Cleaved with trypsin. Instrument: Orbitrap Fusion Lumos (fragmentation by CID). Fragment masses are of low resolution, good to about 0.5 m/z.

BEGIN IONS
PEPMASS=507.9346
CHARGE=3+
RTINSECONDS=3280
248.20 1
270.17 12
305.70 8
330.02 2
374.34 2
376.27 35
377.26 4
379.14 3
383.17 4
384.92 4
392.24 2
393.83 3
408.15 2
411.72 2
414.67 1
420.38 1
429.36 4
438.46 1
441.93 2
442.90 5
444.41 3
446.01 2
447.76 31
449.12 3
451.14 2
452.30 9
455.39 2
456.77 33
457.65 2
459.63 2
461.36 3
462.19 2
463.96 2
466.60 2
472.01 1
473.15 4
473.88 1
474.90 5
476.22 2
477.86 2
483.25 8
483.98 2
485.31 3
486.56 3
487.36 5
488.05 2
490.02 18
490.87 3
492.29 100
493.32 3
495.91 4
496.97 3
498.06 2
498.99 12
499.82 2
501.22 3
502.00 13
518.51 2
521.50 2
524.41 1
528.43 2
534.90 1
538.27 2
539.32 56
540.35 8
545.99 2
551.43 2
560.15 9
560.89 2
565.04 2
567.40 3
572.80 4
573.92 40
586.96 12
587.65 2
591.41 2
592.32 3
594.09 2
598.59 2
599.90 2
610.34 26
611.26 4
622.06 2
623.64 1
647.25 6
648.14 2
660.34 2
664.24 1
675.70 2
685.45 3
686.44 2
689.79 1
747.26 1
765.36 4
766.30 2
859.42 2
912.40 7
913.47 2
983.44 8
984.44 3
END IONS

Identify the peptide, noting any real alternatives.
HGPTGVDTFAYK(tmt)
Confidence: 0.99

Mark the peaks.
270.17	y2^2+
305.70	y3^2+
376.27	y1
377.26	y1 iso1
383.17	b8^2+
447.76	b9-H2O^2+
456.77	b9^2+
483.25	b10-H2O^2+
487.36	y6^2+
492.29	b10^2+
502.00	precursor-H2O^3+
539.32	y2
540.35	y2 iso1
573.92	b11^2+
592.32	y3-H2O
610.34	y3
611.26	y3 iso1
765.36	b8
766.30	b8 iso1
912.40	b9
913.47	b9 iso1
983.44	b10
984.44	b10 iso1